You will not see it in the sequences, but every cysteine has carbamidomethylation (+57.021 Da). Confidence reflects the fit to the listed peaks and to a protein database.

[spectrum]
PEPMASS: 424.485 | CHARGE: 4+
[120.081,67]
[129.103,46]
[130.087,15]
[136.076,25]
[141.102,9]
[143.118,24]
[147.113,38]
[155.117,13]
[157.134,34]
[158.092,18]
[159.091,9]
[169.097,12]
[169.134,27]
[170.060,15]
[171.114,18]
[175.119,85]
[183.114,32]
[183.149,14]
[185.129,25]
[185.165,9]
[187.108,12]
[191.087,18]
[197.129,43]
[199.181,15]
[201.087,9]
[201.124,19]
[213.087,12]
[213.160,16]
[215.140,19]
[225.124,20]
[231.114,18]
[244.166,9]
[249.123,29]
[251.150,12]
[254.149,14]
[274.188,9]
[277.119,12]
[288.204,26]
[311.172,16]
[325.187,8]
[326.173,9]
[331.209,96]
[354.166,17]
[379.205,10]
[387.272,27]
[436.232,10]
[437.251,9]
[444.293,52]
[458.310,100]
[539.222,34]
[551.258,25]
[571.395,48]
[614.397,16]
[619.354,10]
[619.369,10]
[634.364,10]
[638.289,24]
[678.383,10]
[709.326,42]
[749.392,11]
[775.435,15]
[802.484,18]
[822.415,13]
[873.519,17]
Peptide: GHSAGEVAIASTGLIGVR (99%)
Modifications: none
Calculated monoisotopic mass: 1693.9111 Da
Explained intensity: 28%
Bonds covered: 10 of 17
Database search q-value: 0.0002
Species: Streptomyces rimosus
Neutral mass: 1693.911 Da
Order not shown by the fragments: G1-E6, S11-T12, G13-L14
Identified fragments: y1 +R = 175.119; y2 +V = 274.188; y3 +G = 331.209; y4 +I = 444.293; y6 +GL = 614.397; y8 +ST = 802.484; y9 +A = 873.519; b6 = 539.222; b7 +V = 638.289; b8 +A = 709.326; b9 +I = 822.415; y1-NH3 = 158.092

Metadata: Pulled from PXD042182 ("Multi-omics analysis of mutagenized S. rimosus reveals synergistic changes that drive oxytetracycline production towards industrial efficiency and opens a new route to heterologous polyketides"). The sample was sourced from Streptomyces rimosus subsp. rimosus. Sample details: material: cells. enzyme=trypsin. Data acquired on Q Exactive HF. Where isotope peaks gave a fragment's charge, it was converted to its singly charged m/z.